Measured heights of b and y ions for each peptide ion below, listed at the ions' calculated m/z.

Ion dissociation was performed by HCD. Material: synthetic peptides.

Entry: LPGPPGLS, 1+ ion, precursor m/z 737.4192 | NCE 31
211.144   7 b2
268.166   9 b3
365.218   19 b4
373.208   17 y4
470.261   100 y5
519.293   20 b6
527.282   30 y6
624.335   48 y7
632.377   15 b7

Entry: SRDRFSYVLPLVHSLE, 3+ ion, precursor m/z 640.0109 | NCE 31
148.060   4 y1
258.138   2 b4^2
261.145   2 y2
348.177   3 y3
359.167   2 b3
485.235   13 y4
506.254   4 b8^2
562.796   16 b9^2
584.304   2 y5
585.332   14 y10^2
611.322   6 b10^2
667.864   44 b11^2
717.399   100 b12^2
785.928   15 b13^2
794.441   6 y7
829.444   2 b14^2

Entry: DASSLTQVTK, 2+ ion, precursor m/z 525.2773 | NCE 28
147.113   10 y1
187.071   58 b2
248.160   15 y2
274.103   15 b3
345.213   4 y6^2
347.229   11 y3
361.135   2 b4
388.729   2 y7^2
432.245   8 y8^2
474.219   2 b5
475.287   12 y4
576.335   65 y5
689.419   42 y6
776.451   61 y7
802.394   2 b8
863.483   100 y8

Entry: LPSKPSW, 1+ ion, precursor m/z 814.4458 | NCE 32
205.097   19 y1
211.144   53 b2
610.356   100 b6
701.362   93 y6

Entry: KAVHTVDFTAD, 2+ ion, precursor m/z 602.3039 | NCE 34
134.045   61 y1
200.139   7 b2
205.082   100 y2
269.161   4 b5^2
299.208   16 b3
306.130   14 y3
318.695   4 b6^2
376.208   62 b7^2
436.267   43 b4
449.743   36 b8^2
453.198   22 y4
500.267   34 b9^2
535.785   13 b10^2
537.314   16 b5
636.383   24 b6
751.410   59 b7
898.478   47 b8
999.526   28 b9
1070.563   2 b10